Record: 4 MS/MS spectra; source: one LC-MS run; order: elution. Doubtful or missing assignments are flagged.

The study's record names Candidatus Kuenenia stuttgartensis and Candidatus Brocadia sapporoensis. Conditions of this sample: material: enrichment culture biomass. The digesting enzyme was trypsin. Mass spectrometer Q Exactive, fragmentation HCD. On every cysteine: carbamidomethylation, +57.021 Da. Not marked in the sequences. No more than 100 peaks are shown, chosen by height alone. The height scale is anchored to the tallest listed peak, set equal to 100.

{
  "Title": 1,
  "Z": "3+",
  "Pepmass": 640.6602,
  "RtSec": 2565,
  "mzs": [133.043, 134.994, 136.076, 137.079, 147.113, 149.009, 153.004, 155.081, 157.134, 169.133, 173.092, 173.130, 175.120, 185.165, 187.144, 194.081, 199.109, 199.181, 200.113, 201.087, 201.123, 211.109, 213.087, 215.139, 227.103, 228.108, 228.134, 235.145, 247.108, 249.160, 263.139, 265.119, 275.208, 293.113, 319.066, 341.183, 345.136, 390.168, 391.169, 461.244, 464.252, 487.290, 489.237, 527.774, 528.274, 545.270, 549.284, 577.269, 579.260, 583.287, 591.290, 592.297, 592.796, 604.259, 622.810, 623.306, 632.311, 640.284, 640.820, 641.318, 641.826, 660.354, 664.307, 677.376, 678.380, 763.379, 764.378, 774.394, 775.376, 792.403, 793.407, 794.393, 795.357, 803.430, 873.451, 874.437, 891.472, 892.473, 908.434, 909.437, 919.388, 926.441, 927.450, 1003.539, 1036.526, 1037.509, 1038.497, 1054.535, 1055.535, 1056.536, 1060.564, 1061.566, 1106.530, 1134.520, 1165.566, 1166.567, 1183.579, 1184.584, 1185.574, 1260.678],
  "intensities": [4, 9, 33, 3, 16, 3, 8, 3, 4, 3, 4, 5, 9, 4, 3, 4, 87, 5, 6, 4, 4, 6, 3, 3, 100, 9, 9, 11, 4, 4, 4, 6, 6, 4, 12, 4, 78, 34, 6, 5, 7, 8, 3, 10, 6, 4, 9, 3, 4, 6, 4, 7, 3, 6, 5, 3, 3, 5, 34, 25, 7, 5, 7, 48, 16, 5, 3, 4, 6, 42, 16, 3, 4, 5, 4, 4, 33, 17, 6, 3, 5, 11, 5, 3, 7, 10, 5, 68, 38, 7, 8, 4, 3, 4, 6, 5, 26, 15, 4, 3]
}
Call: VQAEACSLGSLTTNPDKK picked at isotope +1 - moderate
Neutral mass: 1918.959 Da (M+1 peak)
Identified fragments: 133.043 immonium C(cam), 147.113 y1+, 211.109 b2-NH3+, 228.134 b2+, 235.145 y4-H2O++, 275.208 y2+, 487.290 y4+, 803.430 y7+, 1003.539 y9+, 1060.564 y10+, 1061.566 y10+ isotope, 1260.678 y12+

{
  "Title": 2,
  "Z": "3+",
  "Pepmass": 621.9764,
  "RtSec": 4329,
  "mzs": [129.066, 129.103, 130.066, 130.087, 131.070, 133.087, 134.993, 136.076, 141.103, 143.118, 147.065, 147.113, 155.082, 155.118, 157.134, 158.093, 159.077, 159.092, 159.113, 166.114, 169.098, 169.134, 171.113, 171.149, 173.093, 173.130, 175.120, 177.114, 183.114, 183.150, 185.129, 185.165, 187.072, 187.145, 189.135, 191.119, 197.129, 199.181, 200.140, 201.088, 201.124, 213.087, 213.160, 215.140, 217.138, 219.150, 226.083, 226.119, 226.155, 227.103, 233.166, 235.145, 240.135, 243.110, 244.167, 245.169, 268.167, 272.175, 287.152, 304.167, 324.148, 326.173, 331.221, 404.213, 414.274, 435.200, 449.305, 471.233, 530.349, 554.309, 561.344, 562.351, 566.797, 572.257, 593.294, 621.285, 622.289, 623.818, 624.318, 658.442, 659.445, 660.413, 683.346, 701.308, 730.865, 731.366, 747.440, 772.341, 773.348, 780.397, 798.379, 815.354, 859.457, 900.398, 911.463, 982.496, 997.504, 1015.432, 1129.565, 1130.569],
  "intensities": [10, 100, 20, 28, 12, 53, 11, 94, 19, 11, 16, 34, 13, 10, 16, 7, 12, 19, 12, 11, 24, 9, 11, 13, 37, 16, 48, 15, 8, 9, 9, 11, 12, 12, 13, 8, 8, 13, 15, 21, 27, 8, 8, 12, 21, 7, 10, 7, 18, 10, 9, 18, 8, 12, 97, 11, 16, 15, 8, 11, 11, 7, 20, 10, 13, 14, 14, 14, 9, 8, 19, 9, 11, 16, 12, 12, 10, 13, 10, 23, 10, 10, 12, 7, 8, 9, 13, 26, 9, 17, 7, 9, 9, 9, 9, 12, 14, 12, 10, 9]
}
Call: AENRWDQDTSVFGLPK picked at isotope +1 - very high
Matched intensity: 33% | Neutral mass: 1862.907 Da (M+1 peak) | Residues the ladder does not order: A1-E2, N3-R4, W5-D6, G13-L14
Identified fragments: 129.103 y1-H2O+, 130.087 y1-NH3+, 147.113 y1+, 159.092 immonium W, 173.093 a2+, 201.088 b2+, 226.155 y2-H2O+, 244.167 y2+, 245.169 y2+ isotope, 268.167 internal GLP, 304.167 internal VFG, 414.274 y4+, 471.233 b4+, 561.344 y5+, 562.351 y5+ isotope, 572.257 internal NRWD, 660.413 y6+, 747.440 y7+, 772.341 b6+, 773.348 b6+ isotope, 900.398 b7+, 1015.432 b8+

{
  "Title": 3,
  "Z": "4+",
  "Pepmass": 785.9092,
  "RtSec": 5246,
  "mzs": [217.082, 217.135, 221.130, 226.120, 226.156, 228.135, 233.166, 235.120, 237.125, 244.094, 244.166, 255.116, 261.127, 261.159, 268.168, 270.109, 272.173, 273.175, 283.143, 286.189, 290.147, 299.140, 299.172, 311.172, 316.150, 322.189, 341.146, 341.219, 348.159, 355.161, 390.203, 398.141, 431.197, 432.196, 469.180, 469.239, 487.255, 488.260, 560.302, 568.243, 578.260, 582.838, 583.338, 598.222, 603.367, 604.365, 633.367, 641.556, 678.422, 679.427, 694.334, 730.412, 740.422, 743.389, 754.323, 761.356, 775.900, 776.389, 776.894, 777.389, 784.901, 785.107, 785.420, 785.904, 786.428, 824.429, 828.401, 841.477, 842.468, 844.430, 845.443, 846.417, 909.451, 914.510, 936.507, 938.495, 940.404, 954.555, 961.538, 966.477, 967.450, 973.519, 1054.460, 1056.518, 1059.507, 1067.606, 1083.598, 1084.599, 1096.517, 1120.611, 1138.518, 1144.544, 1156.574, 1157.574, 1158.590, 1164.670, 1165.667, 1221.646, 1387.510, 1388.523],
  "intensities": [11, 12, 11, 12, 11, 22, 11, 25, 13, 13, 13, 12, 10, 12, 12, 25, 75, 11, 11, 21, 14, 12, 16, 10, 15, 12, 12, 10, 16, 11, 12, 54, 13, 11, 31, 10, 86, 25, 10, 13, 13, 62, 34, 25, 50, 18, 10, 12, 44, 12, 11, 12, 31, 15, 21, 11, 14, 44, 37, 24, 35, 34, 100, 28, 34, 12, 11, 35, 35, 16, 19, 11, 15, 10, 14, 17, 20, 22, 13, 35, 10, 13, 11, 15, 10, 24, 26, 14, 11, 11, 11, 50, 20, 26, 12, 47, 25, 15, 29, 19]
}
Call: IGPDNSGDVYHLGLTATYTPPKELLPGEGK picked at isotope +1 - high
Matched intensity: 25% | Neutral mass: 3139.608 Da (M+1 peak) | Residues the ladder does not order: I1-P3, D4-H11, G13-Y18, P21-K22, E23-L25, G27-K30
Identified fragments: 244.094 internal GEG, 268.168 b3+, 270.109 internal GPD, 316.150 y3-NH3+, 341.146 internal PGEG, 390.203 y4+, 469.239 y5-H2O+, 487.255 y5+, 488.260 y5+ isotope, 578.260 b11++, 582.838 y11++, 583.338 y11++ isotope, 633.367 y12++, 678.422 internal PPKELL, 679.427 internal PPKELL isotope, 842.468 y8+, 936.507 y18++, 1067.606 y10+, 1164.670 y11+, 1165.667 y11+ isotope

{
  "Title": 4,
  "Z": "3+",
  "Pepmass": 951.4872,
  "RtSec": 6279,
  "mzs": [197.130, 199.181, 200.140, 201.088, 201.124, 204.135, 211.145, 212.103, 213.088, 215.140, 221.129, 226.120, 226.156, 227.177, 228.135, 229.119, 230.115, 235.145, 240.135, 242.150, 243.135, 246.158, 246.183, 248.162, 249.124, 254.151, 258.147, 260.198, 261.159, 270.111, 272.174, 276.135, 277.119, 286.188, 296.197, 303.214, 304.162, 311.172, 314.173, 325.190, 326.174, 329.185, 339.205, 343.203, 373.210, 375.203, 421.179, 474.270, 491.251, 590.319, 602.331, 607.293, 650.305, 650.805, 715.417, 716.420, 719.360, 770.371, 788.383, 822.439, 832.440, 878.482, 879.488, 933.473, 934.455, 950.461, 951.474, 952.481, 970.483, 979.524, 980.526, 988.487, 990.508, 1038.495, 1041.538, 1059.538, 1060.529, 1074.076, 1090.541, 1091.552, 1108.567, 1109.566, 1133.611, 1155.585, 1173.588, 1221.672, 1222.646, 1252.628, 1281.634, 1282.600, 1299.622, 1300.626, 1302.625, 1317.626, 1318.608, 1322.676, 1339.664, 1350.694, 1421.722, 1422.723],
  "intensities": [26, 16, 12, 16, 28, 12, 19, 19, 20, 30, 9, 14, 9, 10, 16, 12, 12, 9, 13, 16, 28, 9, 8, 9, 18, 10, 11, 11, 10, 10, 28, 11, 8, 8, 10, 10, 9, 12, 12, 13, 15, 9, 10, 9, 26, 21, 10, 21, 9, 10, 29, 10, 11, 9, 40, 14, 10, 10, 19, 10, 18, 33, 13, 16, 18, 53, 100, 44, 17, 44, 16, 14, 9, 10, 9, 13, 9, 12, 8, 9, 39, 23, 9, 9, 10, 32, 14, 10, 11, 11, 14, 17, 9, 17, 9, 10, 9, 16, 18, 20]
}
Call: EFFNHLSIANGSIAELETYLQVAER picked at isotope +1 - very high
Matched intensity: 41% | Neutral mass: 2851.440 Da (M+1 peak) | Residues the ladder does not order: E1-F2, F3-L6, S7-I8, G11-S12, E24-R25
Identified fragments: 229.119 y4-NH3++, 240.135 internal GSI-H2O, 249.124 a2+, 258.147 internal GSI, 277.119 b2+, 304.162 y2+, 314.173 internal IAE, 329.185 internal GSIA, 375.203 y3+, 474.270 y4+, 602.331 y5+, 607.293 b11-NH3++, 650.305 b12-H2O++, 650.805 b12-H2O++ isotope, 715.417 y6+, 716.420 y6+ isotope, 770.371 b6-H2O+, 788.383 b6+, 878.482 y7+, 879.488 y7+ isotope, 970.483 b8-H2O+, 979.524 y8+, 980.526 y8+ isotope, 988.487 b8+, 1041.538 b9-H2O+, 1059.538 b9+, 1090.541 y9-H2O+, 1091.552 y9-NH3+, 1108.567 y9+, 1109.566 y9+ isotope, 1155.585 b10-H2O+, 1173.588 b10+, 1221.672 y10+, 1299.622 b12-H2O+, 1300.626 b12-NH3+, 1317.626 b12+, 1350.694 y11+, 1421.722 y12+, 1422.723 y12+ isotope